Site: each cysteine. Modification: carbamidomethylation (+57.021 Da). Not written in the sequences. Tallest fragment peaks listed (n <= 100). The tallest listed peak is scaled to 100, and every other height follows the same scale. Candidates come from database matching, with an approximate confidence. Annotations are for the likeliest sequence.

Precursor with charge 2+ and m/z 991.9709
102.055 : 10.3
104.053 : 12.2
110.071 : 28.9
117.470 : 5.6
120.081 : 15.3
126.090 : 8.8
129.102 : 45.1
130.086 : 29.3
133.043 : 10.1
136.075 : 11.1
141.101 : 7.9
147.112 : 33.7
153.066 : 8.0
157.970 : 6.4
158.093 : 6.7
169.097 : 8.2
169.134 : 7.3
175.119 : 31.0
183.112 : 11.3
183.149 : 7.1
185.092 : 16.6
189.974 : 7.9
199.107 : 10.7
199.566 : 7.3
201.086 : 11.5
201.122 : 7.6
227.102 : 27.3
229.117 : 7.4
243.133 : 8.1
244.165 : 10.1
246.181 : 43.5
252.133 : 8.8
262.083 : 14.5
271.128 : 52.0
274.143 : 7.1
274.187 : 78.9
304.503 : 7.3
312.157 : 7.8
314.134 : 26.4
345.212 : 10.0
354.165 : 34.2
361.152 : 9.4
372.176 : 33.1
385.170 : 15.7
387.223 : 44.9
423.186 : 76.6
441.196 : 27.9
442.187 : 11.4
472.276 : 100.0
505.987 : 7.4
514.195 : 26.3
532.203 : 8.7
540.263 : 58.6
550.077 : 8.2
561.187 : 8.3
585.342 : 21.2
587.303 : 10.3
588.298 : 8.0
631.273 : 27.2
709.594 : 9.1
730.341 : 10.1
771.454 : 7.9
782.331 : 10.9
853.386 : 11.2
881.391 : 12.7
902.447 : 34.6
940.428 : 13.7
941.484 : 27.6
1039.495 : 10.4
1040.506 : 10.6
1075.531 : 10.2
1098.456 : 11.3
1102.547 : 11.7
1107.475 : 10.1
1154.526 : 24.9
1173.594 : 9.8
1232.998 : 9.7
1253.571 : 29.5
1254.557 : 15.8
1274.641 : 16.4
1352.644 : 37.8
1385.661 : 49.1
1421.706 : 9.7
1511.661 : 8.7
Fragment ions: 472.276 (y4); 271.128 (b2); 129.102 (y1-H2O); 246.181 (y2); 1352.644 (y12); 354.165 (b3-H2O); 147.112 (y1); 372.176 (b3); 130.086 (y1-NH3); 110.071 (imm. H); 441.196 (internal DPEV); 631.273 (b5); 514.195 (b4-H2O); 1154.526 (y10); 940.428 (y8); 1040.506 (y9 iso1); 1039.495 (y9); 102.055 (imm. E); 587.303 (y5); 730.341 (b6); 133.043 (imm. C(cam)); 361.152 (internal VTC); 532.203 (b4); 1511.661 (b13); 243.133 (a2)
Interpretation: [Acetyl]-EVTCVVVDVSHEDPEVK [very strong, 99%]
Chemical formula: C84H135N21O32S
Calculated mass: 1981.9303 Da
Mass error: -1.5 ppm
Neutral mass: 1981.927 Da
Order not fixed by the main ion series: E1-V2, S10-E12, P14-E15

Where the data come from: Origin (species): Homo sapiens. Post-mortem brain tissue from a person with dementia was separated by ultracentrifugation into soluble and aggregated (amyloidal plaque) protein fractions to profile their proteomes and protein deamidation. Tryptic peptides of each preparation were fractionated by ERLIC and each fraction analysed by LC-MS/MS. Recorded for this sample: run type: fraction series; material: post-mortem brain tissue; clinical group: dementia; fraction: ERLIC fraction 14. Precursor fragmentation: HCD.